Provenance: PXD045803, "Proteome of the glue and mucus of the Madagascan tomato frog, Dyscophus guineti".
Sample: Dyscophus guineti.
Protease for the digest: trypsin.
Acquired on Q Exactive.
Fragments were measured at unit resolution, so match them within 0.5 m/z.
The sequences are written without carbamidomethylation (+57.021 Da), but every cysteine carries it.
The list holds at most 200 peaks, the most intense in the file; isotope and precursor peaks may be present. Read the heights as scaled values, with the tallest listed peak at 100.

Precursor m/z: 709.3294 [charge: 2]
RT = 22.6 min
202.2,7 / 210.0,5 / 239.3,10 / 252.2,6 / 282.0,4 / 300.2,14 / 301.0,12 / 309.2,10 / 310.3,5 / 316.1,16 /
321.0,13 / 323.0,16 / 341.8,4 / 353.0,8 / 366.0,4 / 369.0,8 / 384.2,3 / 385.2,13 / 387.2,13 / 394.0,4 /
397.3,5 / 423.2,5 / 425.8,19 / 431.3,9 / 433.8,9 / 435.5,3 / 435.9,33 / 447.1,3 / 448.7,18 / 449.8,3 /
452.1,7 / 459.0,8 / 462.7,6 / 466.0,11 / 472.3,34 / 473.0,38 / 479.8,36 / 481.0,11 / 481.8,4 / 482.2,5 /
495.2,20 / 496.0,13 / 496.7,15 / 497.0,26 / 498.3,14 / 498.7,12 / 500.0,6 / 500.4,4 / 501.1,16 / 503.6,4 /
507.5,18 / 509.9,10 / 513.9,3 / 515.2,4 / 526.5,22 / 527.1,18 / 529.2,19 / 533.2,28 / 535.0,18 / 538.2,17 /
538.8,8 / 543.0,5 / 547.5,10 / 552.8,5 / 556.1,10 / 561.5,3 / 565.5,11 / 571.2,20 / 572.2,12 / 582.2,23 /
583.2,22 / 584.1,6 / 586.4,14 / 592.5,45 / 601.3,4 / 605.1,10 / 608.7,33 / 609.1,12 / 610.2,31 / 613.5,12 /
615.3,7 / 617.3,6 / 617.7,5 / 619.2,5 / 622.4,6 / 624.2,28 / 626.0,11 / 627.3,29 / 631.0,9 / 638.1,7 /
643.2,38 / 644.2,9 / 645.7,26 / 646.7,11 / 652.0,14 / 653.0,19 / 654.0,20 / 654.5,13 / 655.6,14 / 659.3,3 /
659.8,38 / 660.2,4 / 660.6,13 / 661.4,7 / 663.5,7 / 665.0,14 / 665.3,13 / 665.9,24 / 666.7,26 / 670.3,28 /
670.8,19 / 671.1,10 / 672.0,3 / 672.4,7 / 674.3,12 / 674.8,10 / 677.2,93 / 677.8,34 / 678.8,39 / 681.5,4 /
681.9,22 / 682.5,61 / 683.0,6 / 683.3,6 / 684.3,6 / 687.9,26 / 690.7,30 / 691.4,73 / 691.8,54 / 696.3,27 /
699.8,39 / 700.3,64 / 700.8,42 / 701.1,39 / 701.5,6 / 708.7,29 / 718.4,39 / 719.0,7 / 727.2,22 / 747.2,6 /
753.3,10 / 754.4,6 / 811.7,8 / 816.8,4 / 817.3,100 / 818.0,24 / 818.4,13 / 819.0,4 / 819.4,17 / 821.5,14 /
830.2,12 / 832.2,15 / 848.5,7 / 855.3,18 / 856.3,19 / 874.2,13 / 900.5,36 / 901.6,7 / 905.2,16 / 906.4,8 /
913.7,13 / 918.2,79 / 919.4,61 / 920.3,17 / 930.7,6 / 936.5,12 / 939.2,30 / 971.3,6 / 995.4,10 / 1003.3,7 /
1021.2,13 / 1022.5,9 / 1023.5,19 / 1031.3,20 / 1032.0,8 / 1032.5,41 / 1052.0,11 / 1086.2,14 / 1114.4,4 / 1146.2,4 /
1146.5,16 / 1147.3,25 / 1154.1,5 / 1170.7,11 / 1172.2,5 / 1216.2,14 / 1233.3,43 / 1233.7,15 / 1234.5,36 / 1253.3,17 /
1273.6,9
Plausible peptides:
- SPSDITVM[+15.9949]SSSYK - 99%
Modified residues: oxidation on M8
Molecular formula: C59H96N14O24S
Mass error: -0.0 ppm
Matched intensity: 11%
Bonds covered: 8 of 12
Protein match: PRIT domain-containing protein (A0AAU7BBB6)
Precursor neutral mass: 1416.644 Da
Annotated peaks: 817.3 -> y7; 918.2 -> y8; 1233.3 -> y11; 718.4 -> y6; 571.2 -> y5; 1031.3 -> y9; 1146.5 -> y10; 387.2 -> b4; 397.3 -> y3; 500.4 -> b5; 601.3 -> b6